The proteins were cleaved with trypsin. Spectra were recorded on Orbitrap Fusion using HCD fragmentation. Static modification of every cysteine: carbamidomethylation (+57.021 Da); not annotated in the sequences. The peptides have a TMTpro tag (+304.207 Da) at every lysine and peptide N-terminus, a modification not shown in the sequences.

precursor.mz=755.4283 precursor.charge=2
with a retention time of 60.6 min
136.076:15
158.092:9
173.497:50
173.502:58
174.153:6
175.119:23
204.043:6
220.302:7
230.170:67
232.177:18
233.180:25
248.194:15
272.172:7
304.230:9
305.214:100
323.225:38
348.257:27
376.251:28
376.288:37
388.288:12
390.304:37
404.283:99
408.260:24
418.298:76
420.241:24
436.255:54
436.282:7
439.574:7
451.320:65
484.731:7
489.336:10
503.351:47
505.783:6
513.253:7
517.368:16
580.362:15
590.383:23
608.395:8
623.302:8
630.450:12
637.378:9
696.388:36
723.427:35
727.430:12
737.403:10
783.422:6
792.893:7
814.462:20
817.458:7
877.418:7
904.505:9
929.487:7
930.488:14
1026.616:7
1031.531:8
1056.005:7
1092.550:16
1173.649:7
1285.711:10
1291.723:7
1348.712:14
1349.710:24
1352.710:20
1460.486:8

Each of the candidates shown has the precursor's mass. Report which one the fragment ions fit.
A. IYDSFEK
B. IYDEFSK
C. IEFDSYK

A (IYDSFEK). Matched fragment ions of the b and y series: 10 for A, 6 for B and 3 for C.

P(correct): 0.99
Labelled peaks:
* 451.320 = y(1)
* 580.362 = y(2)
* 727.430 = y(3)
* 814.462 = y(4)
* 929.487 = y(5)
* 1092.550 = y(6)
* 418.298 = b(1)
* 696.388 = b(3)
* 783.422 = b(4)
* 930.488 = b(5)
* 390.304 = a(1)
* 136.076 = Imm-Y
* 305.214 = whole tag